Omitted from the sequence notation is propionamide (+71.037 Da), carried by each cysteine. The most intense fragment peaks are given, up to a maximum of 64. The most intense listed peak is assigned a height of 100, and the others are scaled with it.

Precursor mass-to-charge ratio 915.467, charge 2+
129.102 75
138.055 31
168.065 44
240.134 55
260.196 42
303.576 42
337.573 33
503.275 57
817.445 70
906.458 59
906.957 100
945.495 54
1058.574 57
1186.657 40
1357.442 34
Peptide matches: {"EKEEQQLQSNINELK": "highly likely, 90%"}
Mods: none | Monoisotopic mass: 1828.9167 Da | Bonds covered: 6 of 14 | Protein match: Early endosome antigen 1 (EEA1, A0AAA9T7M1) | Position in protein: 1006-1020 | Residues the ladder does not order: E1-Q5, S9-I11, N12-E13, L14-K15
Assigned peaks: 260.196 (y2) | 503.275 (y4) | 817.445 (y7) | 945.495 (y8) | 1058.574 (y9) | 1186.657 (y10) | 129.102 (y1-H2O) | 240.134 (b2-H2O) | 906.458 (parent-H2O++) | 906.957 (parent-NH3++)

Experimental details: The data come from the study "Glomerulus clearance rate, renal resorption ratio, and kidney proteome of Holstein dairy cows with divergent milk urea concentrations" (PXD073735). The sample originates from Bos taurus. Sample details: strain: German Holstein; material: kidney cortex and medulla; medium: total mixed ration, 15% crude protein. The enzyme used for digestion was trypsin. Run on Q Exactive HF.